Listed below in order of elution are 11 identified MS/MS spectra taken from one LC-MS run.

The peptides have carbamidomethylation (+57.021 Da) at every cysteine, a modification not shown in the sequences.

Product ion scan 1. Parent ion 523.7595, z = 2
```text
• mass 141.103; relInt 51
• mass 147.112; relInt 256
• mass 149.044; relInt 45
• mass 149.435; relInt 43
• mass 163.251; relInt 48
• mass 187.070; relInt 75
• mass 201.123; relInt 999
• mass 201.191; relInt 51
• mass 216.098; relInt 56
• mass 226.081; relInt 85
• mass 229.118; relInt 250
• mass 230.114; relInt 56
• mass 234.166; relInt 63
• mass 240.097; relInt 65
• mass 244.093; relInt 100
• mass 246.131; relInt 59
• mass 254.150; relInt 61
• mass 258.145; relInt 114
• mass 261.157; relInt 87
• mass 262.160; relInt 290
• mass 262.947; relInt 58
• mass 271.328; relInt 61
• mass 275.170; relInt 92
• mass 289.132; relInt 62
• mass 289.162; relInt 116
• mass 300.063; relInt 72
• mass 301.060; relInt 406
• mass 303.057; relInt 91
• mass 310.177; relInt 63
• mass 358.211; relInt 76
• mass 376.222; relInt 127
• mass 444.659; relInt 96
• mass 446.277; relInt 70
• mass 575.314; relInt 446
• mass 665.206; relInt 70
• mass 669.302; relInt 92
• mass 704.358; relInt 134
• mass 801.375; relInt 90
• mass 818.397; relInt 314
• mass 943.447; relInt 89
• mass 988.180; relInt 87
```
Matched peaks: 147.112 = y1 +K, 275.170 = y2 +Q, 376.222 = y3 +T, 575.314 = y6 +GAA, 704.358 = y7 +E, 818.397 = y8 +N, 229.118 = b2 +DL, 258.145 = y2-17, 358.211 = y3-18, 801.375 = y8-17, 201.123 = a2, 187.070 = internal EG, 216.098 = internal NE-28, 226.081 = internal NE-18, 230.114 = internal TQ, 244.093 = internal NE
Matches:
* DLNEGAATQK: near certain, 99%
Monoisotopic mass: 1045.5040 Da
Explained intensity: 59%
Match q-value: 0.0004
Measured neutral mass: 1045.504 Da
Stretches of unproven order: D1-L2, G5-A7

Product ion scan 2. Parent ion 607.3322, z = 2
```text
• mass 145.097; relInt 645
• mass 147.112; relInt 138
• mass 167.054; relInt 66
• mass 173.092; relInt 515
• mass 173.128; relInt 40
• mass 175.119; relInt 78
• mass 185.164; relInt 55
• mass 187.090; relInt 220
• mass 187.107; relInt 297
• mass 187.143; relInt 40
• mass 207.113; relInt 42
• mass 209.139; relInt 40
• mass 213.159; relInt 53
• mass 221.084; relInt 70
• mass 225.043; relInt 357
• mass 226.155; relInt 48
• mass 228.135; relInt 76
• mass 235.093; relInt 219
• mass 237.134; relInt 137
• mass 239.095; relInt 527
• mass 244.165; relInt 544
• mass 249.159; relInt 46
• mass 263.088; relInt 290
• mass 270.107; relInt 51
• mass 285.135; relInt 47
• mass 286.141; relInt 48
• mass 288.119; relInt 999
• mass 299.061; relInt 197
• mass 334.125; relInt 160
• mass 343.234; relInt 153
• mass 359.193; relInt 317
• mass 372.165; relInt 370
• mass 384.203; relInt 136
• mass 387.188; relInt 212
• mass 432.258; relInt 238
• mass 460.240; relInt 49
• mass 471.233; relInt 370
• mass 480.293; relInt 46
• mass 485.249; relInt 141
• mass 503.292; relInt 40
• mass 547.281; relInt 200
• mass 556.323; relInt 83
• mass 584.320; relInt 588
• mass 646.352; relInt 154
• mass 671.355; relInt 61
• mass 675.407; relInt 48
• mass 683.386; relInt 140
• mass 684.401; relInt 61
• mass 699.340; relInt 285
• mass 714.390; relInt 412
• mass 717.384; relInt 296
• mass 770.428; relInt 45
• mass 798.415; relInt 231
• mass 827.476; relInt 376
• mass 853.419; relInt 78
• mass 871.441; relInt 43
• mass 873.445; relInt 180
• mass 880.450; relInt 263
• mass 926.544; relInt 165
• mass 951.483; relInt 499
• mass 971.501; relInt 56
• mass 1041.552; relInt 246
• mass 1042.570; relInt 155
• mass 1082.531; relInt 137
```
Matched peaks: 147.112 = y1 +K, 244.165 = y2 +P, 343.234 = y3 +V, 480.293 = y4 +H, 714.390 = y6 +SF, 827.476 = y7 +I, 926.544 = y8 +V, 173.092 = b2 +TA, 288.119 = b3 +D, 387.188 = b4 +V, 226.155 = y2-18, 270.107 = b3-18, 853.419 = b8-18, 145.097 = a2, 359.193 = a4, 286.141 = internal ADV, 372.165 = internal SFH, 384.203 = internal FHV, 471.233 = internal SFHV, 485.249 = internal ISFH
Matches:
* TADVISFHVPK: near certain, 99%
Monoisotopic mass: 1212.6503 Da
Explained intensity: 45%
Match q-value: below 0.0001
Measured neutral mass: 1212.650 Da
Stretches of unproven order: T1-A2, S6-F7

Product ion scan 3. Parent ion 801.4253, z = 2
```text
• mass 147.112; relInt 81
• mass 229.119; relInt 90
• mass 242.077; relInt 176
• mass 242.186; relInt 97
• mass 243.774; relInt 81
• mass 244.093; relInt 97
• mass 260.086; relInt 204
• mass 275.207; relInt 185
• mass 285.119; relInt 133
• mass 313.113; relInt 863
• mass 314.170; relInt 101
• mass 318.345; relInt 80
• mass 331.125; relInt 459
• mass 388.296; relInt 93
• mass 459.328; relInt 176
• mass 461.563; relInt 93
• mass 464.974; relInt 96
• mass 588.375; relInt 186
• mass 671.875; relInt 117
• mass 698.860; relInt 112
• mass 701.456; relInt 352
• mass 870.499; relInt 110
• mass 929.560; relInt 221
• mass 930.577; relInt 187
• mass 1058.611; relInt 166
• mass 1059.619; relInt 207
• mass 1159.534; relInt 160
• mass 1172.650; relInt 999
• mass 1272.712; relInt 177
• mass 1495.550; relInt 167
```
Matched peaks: 147.112 = y1 +K, 275.207 = y2 +K, 388.296 = y3 +L, 459.328 = y4 +A, 588.375 = y5 +E, 701.456 = y6 +I, 929.560 = y8 +EV, 1058.611 = y9 +E, 1172.650 = y10 +N, 671.875 = y12^2+ +AV, 260.086 = b3 +GDS, 331.125 = b4 +A, 242.077 = b3-18, 313.113 = b4-18, 229.119 = internal EV, 242.186 = internal LK, 244.093 = internal NE, 314.170 = internal IEA, 1059.619 = y9 M+1
Matches:
* GDSAVNEEVIEALKK: near certain, 99%
Monoisotopic mass: 1600.8308 Da
Explained intensity: 78%
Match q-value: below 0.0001
Measured neutral mass: 1600.836 Da
Stretches of unproven order: G1-S3, E8-V9

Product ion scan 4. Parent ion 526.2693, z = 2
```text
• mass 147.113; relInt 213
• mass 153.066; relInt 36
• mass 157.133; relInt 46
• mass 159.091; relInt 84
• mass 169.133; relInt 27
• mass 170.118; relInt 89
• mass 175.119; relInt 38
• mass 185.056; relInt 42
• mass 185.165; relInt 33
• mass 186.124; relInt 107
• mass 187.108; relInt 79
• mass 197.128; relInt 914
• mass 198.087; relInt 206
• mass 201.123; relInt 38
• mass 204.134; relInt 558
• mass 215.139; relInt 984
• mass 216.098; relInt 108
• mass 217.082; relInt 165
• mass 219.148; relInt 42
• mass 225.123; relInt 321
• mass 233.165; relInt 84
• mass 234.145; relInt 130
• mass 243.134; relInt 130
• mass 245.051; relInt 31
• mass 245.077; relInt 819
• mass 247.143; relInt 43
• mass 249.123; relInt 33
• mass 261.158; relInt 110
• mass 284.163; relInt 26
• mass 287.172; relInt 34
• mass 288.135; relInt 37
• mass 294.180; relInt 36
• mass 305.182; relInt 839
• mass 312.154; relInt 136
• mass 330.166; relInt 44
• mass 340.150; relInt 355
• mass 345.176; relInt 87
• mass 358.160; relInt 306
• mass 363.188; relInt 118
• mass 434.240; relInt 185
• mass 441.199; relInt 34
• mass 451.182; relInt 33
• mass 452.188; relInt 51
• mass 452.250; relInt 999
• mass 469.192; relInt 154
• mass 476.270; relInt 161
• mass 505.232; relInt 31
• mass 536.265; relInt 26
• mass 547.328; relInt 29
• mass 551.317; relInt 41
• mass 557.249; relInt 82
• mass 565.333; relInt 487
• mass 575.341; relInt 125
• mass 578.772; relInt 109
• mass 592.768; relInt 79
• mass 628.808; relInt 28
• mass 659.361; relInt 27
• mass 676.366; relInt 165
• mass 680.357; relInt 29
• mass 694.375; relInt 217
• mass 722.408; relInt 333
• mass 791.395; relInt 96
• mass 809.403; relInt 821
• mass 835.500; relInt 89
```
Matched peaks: 147.113 = y1 +K, 204.134 = y2 +G, 305.182 = y3 +T, 452.250 = y4 +F, 565.333 = y5 +I, 694.375 = y6 +E, 809.403 = y7 +D, 243.134 = b2 +EI, 358.160 = b3 +D, 186.124 = y2-18, 187.108 = y2-17, 287.172 = y3-18, 434.240 = y4-18, 547.328 = y5-18, 676.366 = y6-18, 791.395 = y7-18, 225.123 = b2-18, 340.150 = b3-18, 469.192 = b4-18, 215.139 = a2, 330.166 = a3, 217.082 = internal DE-28, 233.165 = internal IF-28, 245.077 = internal DE, 249.123 = internal FT, 261.158 = internal IF, 505.232 = internal DEIF
Matches:
* EIDEIFTGK: near certain, 99%
Monoisotopic mass: 1050.5233 Da
Explained intensity: 70%
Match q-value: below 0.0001
Measured neutral mass: 1050.524 Da
Stretches of unproven order: E1-I2
Looks chimeric with: GSALFVIESK, 2+, precursor 525.80. Ions: 216.098 = b3, 234.145 = y2, 363.188 = y3, 476.270 = y4, 575.341 = y5, 722.408 = y6

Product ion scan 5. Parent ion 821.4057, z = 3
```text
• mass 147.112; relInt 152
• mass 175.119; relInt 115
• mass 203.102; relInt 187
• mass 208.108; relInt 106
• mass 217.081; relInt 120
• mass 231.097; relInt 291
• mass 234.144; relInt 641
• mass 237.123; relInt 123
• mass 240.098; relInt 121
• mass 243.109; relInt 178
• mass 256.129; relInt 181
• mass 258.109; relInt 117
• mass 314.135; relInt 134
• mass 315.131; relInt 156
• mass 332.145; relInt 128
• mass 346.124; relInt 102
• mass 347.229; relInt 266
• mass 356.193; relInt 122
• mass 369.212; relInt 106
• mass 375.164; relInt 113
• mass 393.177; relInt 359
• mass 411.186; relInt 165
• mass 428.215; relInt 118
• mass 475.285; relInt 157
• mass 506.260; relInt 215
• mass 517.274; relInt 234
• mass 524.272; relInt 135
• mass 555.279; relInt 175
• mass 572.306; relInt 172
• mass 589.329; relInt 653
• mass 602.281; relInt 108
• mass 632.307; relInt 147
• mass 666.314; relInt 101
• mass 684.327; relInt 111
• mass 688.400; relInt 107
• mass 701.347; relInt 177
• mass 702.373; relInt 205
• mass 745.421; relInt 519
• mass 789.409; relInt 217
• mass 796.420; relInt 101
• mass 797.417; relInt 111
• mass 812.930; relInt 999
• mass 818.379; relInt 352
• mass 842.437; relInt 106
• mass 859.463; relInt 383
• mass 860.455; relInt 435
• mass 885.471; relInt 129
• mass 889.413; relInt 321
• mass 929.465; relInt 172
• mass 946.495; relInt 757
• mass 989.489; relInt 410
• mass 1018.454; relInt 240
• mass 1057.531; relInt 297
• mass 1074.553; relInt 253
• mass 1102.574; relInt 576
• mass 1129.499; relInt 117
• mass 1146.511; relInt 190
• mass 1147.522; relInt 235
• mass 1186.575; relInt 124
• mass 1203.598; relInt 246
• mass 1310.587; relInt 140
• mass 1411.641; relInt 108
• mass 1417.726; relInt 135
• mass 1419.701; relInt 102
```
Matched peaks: 147.112 = y1 +K, 234.144 = y2 +S, 347.229 = y3 +I, 475.285 = y4 +Q, 589.329 = y5 +N, 688.400 = y6 +V, 745.421 = y7 +G, 859.463 = y8 +N, 946.495 = y9 +S, 1074.553 = y10 +Q, 1203.598 = y11 +E, 572.306 = b6, 701.347 = b7 +E, 885.471 = b9 +IA, 842.437 = y8-17, 929.465 = y9-17, 1057.531 = y10-17, 1186.575 = y11-17, 256.129 = b3-18, 369.212 = b4-18, 555.279 = b6-17, 684.327 = b7-17, 796.420 = b8-18, 217.081 = internal SE, 240.098 = internal EQ-18, 243.109 = internal NQ, 258.109 = internal EQ, 315.131 = internal NAE, 346.124 = internal SEE, 356.193 = internal NQI
Matches:
* VSSLNAEIASASEEQSNGVNQISK: near certain, 99%
Monoisotopic mass: 2461.1932 Da
Explained intensity: 47%
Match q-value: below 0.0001
Measured neutral mass: 2461.195 Da
Stretches of unproven order: V1-A6, I8-A9, S10-E13
Looks chimeric with: QPTTIIEASPLTESR, 2+, precursor 821.94. Ions: 175.119 = y1, 428.215 = b4, 702.373 = y6, 789.409 = y7, 989.489 = y9, 1102.574 = y10

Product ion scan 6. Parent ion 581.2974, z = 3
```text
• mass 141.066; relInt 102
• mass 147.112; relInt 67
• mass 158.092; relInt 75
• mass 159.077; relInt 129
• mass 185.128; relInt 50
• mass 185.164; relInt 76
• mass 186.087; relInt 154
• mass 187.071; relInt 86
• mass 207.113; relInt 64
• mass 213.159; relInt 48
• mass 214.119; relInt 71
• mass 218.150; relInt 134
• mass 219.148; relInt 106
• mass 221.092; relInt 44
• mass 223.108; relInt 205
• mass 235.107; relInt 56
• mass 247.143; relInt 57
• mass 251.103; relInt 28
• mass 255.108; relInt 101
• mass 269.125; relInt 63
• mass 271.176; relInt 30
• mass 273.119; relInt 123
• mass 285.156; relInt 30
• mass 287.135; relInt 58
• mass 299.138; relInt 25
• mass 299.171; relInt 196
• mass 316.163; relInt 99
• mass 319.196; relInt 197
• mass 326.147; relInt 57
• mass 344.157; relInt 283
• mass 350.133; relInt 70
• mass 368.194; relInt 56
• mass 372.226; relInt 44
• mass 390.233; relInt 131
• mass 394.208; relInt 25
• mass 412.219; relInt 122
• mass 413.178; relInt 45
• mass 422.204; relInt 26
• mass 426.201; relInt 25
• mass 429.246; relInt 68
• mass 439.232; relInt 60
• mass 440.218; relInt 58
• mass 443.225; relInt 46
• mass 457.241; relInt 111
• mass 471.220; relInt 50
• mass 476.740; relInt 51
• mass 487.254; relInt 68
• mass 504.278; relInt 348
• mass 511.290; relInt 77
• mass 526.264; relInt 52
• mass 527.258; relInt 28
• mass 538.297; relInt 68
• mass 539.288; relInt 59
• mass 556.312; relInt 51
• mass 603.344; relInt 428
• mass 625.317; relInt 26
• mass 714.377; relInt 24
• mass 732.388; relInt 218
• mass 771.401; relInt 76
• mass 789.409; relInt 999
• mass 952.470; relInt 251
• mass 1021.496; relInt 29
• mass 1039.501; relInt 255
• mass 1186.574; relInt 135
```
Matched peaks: 147.112 = y1 +K, 218.150 = y2 +A, 319.196 = y3 +T, 390.233 = y4 +A, 504.278 = y5 +N, 603.344 = y6 +V, 732.388 = y7 +E, 789.409 = y8 +G, 952.470 = y9 +Y, 476.740 = y9^2+, 1039.501 = y10 +S, 1186.574 = y11 +F, 159.077 = b2 +GT, 273.119 = b3 +N, 344.157 = b4 +A, 457.241 = b5 +I, 556.312 = b6 +V, 372.226 = y4-18, 487.254 = y5-17, 714.377 = y7-18, 771.401 = y8-18, 1021.496 = y10-18, 141.066 = b2-18, 255.108 = b3-18, 326.147 = b4-18, 439.232 = b5-18, 440.218 = b5-17, 538.297 = b6-18, 539.288 = b6-17, 316.163 = a4, 429.246 = a5, 158.092 = internal NA-28, 185.128 = internal AI, 185.164 = internal IV-28, 186.087 = internal NA, 187.071 = internal GE, 207.113 = internal FS-28, 213.159 = internal IV, 214.119 = internal VN, 219.148 = internal VF-28, 221.092 = internal YG, 223.108 = internal SY-28, 235.107 = internal FS, 247.143 = internal VF, 251.103 = internal SY, 269.125 = internal TNA-18, 285.156 = internal VNA, 287.135 = internal TNA, 299.171 = internal NAI, 350.133 = internal YGE
Matches:
* GTNAIVFSYGEVNATAK: near certain, 99%
Monoisotopic mass: 1740.8683 Da
Explained intensity: 91%
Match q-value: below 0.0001
Measured neutral mass: 1740.870 Da
Stretches of unproven order: G1-T2

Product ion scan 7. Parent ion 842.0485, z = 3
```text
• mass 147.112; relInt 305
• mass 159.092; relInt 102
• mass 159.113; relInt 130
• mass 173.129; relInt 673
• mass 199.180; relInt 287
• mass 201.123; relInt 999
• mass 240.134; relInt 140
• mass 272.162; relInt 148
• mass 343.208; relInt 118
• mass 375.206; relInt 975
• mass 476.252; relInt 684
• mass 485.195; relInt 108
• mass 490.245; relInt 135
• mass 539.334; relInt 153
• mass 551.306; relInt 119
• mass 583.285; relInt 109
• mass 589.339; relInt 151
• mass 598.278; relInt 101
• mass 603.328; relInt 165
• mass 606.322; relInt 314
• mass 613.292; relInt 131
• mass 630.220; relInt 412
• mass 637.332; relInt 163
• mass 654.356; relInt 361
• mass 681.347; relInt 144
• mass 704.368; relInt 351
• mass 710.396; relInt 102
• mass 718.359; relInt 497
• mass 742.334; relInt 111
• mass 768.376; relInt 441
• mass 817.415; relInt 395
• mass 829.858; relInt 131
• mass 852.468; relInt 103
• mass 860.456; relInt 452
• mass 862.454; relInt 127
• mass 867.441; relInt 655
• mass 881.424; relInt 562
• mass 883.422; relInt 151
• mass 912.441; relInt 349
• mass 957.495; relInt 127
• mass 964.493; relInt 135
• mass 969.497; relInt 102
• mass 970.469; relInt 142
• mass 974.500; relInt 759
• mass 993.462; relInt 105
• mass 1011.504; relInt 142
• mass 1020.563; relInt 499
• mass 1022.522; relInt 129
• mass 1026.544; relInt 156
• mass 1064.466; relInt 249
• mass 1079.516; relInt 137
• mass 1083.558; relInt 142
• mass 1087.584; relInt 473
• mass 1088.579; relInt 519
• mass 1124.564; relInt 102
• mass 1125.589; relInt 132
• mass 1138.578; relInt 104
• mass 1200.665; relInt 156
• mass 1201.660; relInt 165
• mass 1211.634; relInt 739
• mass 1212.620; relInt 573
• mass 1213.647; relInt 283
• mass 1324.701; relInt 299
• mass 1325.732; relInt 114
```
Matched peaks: 343.208 = y3 +APR, 490.245 = y4 +M[Oxidation], 603.328 = y5 +L, 718.359 = y6 +D, 881.424 = y7 +Y, 637.332 = b6, 768.376 = b7 +M, 867.441 = b8 +V, 964.493 = b9 +P, 539.334 = y5-64, 654.356 = y6-64, 1079.516 = y9-64, 240.134 = b3-18, 159.113 = a2
Matches:
* SVAELHMVPGMNDDFYDLM[Oxidation]APR: very likely, 90%
Monoisotopic mass: 2523.1233 Da
Explained intensity: 21%
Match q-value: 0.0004
Measured neutral mass: 2523.124 Da
Stretches of unproven order: S1-H6, G10-F15, A20-R22

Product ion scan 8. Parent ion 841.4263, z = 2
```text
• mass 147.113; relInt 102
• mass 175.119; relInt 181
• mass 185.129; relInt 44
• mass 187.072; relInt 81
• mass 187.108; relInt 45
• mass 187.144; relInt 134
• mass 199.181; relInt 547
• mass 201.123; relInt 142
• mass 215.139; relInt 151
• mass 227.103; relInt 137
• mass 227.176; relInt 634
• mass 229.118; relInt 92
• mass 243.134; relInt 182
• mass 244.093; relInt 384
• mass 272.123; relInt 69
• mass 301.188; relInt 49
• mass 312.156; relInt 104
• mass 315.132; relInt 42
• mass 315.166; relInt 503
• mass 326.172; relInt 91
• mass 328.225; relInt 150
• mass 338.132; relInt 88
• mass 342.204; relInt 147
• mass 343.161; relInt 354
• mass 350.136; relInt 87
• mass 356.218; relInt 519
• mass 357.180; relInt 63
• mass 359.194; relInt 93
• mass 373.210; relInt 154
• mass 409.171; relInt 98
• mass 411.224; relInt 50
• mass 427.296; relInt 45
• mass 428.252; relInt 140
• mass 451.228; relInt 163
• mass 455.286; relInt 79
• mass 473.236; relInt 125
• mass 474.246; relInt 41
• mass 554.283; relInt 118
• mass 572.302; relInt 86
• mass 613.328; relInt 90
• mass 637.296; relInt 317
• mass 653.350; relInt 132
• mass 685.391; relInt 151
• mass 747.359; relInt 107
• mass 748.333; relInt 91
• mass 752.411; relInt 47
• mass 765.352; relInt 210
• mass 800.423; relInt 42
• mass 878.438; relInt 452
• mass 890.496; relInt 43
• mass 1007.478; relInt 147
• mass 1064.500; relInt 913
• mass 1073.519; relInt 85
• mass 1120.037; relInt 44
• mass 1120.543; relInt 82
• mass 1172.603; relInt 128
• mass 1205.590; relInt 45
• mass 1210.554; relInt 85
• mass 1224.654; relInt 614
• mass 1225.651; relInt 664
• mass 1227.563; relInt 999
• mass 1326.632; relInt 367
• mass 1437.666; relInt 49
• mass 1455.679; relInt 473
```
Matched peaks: 175.119 = y1 +R, 451.228 = y3 +FE, 637.296 = y5 +GE, 765.352 = y6 +Q, 878.438 = y7 +L, 1007.478 = y8 +E, 1064.500 = y9 +G, 1227.563 = y10 +Y, 1326.632 = y11 +V, 1455.679 = y12 +E, 227.176 = b2 +IL, 356.218 = b3 +E, 455.286 = b4 +V, 1437.666 = y12-18, 199.181 = a2, 328.225 = a3, 187.072 = internal GE, 201.123 = internal EV-28, 215.139 = internal LE-28, 229.118 = internal EV, 243.134 = internal LE, 315.132 = internal QGE, 342.204 = internal LEV, 350.136 = internal YGE
Matches:
* ILEVYGELQGEFER: near certain, 99%
Monoisotopic mass: 1680.8359 Da
Explained intensity: 56%
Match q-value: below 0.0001
Measured neutral mass: 1680.838 Da
Stretches of unproven order: G10-E11, F12-E13
Looks chimeric with: AGDVIPEVVEVVNPDK, 2+, precursor 840.45. Ions: 147.113 = y1, 244.093 = b3, 343.161 = b4, 359.194 = y3, 473.236 = y4, 572.302 = y5, 1224.654 = y11

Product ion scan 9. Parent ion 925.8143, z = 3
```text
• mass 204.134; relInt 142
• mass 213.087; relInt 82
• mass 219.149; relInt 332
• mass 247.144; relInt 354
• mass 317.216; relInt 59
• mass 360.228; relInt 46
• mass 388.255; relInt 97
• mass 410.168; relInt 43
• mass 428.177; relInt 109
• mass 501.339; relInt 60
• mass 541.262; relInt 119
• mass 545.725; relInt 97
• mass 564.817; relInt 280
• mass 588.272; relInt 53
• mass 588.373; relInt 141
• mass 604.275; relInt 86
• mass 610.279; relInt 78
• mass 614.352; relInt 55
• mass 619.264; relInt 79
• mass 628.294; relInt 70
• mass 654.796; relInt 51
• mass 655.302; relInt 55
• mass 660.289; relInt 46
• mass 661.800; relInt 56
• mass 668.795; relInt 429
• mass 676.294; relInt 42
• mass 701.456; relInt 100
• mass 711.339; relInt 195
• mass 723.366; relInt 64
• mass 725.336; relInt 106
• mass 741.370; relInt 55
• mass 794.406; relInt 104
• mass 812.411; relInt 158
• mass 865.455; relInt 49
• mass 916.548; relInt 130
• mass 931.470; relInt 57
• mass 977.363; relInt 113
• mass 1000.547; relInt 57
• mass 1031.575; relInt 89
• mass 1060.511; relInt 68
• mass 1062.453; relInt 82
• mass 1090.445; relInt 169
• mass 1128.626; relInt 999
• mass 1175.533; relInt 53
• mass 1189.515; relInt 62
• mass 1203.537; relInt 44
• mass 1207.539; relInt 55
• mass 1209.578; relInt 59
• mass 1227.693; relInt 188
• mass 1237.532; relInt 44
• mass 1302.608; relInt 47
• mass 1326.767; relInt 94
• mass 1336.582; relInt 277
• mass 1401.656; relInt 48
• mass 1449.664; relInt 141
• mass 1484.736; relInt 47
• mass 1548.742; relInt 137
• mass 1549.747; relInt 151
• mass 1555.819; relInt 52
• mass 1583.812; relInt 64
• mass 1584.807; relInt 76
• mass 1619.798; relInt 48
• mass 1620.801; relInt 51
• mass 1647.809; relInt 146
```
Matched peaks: 204.134 = y2 +GK, 317.216 = y3 +I, 388.255 = y4 +A, 501.339 = y5 +L, 588.373 = y6 +S, 701.456 = y7 +L, 916.548 = y9 +SQ, 1031.575 = y10 +D, 1128.626 = y11 +P, 564.817 = y11^2+, 1227.693 = y12 +V, 614.352 = y12^2+, 1326.767 = y13 +V, 247.144 = b2 +VF, 360.228 = b3 +L, 931.470 = b8, 1060.511 = b9 +E, 1207.539 = b10 +M[Oxidation], 604.275 = b10^2+, 1336.582 = b11 +E, 668.795 = b11^2+, 1449.664 = b12 +I, 725.336 = b12^2+, 1548.742 = b13 +V, 1647.809 = b14 +V, 660.289 = b11-17^2+, 1484.736 = b13-64, 1583.812 = b14-64, 219.149 = a2, 213.087 = internal PD, 428.177 = internal PDSQ, 541.262 = internal PDSQL, 628.294 = internal PDSQLS, 1549.747 = b13 M+1, 1584.807 = b14-64 M+1
Matches:
* VFLDDANREM[Oxidation]EIVVPDSQLSLAIGK: near certain, 99%
Monoisotopic mass: 2774.4160 Da
Explained intensity: 72%
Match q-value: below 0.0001
Measured neutral mass: 2774.421 Da
Stretches of unproven order: V1-F2, D4-R8, S17-Q18, G24-K25

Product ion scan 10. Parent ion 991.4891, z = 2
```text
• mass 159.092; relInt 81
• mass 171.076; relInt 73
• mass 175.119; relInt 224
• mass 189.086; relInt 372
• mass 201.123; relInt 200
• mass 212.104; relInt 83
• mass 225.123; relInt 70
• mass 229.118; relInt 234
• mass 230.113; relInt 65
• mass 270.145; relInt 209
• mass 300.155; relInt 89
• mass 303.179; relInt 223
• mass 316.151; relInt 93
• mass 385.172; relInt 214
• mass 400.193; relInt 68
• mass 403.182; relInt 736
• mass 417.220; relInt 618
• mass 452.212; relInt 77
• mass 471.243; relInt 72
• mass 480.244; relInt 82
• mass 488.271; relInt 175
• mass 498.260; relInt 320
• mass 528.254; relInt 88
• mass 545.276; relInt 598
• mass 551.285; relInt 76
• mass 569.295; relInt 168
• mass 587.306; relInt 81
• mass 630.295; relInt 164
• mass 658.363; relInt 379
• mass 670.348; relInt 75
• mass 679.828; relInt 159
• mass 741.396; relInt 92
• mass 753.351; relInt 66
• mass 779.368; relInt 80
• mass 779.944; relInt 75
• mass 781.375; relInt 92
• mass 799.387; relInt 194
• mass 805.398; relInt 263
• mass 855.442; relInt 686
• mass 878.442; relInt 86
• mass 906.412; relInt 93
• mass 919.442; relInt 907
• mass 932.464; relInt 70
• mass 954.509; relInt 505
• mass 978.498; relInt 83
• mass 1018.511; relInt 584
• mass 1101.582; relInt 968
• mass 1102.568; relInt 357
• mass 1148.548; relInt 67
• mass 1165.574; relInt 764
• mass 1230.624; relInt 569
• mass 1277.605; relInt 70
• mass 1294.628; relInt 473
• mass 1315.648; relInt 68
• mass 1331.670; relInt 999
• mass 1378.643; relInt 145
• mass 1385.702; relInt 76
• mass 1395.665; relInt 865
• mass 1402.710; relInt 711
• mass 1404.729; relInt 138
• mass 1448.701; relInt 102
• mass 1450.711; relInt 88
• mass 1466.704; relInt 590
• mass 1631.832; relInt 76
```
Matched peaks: 175.119 = y1 +R, 303.179 = y2 +Q, 417.220 = y3 +N, 545.276 = y4 +Q, 658.363 = y5 +I, 805.398 = y6 +M[Oxidation], 919.442 = y7 +N, 1018.511 = y8 +V, 1165.574 = y9 +F, 1294.628 = y10 +E, 1395.665 = y11 +T, 1466.704 = y12 +A, 189.086 = b2 +ST, 403.182 = b4 +VD, 587.306 = b6 +LA, 400.193 = y3-17, 528.254 = y4-17, 741.396 = y6-64, 855.442 = y7-64, 954.509 = y8-64, 1101.582 = y9-64, 1148.548 = y9-17, 1230.624 = y10-64, 1277.605 = y10-17, 1331.670 = y11-64, 1378.643 = y11-17, 1402.710 = y12-64, 1448.701 = y12-18, 171.076 = b2-18, 270.145 = b3-18, 385.172 = b4-18, 498.260 = b5-18, 569.295 = b6-18, 670.348 = b7-18, 799.387 = b8-18, 201.123 = internal TV, 229.118 = internal DL, 300.155 = internal DLA, 316.151 = internal TVD
Matches:
* STVDLATEFVNM[Oxidation]IQNQR: near certain, 99%
Monoisotopic mass: 1980.9575 Da
Explained intensity: 85%
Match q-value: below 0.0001
Measured neutral mass: 1980.964 Da
Stretches of unproven order: S1-T2, V3-D4

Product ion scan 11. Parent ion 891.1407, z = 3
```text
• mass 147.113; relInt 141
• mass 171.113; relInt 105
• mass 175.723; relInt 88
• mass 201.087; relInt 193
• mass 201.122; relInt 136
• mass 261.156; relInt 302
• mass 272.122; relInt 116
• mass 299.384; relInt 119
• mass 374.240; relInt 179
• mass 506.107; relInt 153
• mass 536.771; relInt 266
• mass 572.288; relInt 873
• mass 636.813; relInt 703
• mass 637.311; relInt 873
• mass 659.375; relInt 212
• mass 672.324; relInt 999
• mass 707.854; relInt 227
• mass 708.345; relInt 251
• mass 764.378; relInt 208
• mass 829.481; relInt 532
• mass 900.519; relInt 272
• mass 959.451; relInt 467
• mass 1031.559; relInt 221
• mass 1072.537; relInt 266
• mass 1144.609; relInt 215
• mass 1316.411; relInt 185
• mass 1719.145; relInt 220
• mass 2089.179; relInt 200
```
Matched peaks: 147.113 = y1 +K, 261.156 = y2 +N, 374.240 = y3 +I, 659.375 = y6 +DGI, 829.481 = y8 +GL, 900.519 = y9 +A, 1031.559 = y10 +M, 959.451 = b9, 1072.537 = b10 +L, 171.113 = a2
Matches:
* TPDPSANIYLAEAAILMAGLDGIINK: very likely, 85%
Monoisotopic mass: 2670.3939 Da
Explained intensity: 31%
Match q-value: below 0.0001
Measured neutral mass: 2670.400 Da
Stretches of unproven order: T1-Y9, A11-L16, G19-L20, D21-I23

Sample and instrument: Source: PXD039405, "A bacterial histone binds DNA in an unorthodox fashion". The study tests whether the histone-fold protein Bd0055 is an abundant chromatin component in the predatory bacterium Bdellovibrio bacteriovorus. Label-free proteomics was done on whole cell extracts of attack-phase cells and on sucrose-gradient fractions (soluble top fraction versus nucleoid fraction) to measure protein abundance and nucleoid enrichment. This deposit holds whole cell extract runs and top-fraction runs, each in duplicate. Sample details: organism: Bdellovibrio bacteriovorus; material: cells; extract: whole cell extract; method: Q Exactive, HCD, 120 min gradient. Digest: trypsin. Which fragmentation method? HCD.